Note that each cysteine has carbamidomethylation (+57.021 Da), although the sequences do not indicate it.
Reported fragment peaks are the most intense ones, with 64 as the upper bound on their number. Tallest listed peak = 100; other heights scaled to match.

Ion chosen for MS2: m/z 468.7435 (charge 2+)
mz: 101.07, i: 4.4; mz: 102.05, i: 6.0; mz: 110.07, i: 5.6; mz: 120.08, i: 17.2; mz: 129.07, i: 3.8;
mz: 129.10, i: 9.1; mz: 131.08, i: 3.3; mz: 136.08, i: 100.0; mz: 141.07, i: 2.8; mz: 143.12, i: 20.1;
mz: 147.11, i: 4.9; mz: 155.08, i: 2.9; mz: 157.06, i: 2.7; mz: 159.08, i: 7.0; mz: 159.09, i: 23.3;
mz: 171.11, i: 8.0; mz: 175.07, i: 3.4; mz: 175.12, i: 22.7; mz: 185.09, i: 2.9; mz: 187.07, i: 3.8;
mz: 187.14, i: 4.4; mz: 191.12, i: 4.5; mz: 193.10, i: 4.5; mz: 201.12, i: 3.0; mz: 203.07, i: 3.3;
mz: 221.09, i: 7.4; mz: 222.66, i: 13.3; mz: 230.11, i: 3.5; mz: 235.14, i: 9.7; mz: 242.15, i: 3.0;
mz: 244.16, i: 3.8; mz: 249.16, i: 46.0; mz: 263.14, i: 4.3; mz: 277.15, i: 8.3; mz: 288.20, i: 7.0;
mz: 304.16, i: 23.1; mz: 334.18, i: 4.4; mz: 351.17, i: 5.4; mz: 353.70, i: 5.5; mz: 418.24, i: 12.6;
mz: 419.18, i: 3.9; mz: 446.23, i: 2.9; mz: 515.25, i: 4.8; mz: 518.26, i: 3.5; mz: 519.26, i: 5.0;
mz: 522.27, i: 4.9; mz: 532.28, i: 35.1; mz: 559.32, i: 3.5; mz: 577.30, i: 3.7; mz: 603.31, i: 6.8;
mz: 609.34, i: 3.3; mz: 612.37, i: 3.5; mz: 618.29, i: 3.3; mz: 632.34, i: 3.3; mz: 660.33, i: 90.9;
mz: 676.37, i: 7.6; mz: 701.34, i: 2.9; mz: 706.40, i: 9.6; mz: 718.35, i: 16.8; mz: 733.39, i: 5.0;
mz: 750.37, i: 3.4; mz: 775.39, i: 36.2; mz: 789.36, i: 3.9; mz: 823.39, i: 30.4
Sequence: LYGAIDER
ID confidence: 99%
Modifications: none | Chemical formula: C41H65N11O14 | Mass error: +1.3 ppm | Matched intensity: 50% | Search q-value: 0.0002 | Precursor neutral mass: 935.472 Da | Residues the ladder does not order: A4-I5
Assigned peaks:
175.12,y1
304.16,y2
419.18,y3
603.31,y5
660.33,y6
823.39,y7
277.15,b2
334.18,b3
249.16,a2
101.07,int. GA-CO
129.07,int. GA
193.10,int. YG-CO
221.09,int. YG
242.15,int. GAI
102.05,immonium E
136.08,immonium Y

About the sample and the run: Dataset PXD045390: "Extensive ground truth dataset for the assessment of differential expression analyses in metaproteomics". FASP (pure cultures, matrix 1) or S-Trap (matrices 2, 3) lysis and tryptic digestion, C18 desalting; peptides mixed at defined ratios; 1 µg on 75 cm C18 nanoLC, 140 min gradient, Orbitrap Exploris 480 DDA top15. Protein digestion was performed with trypsin. Run on Orbitrap Exploris 480, fragmented with HCD.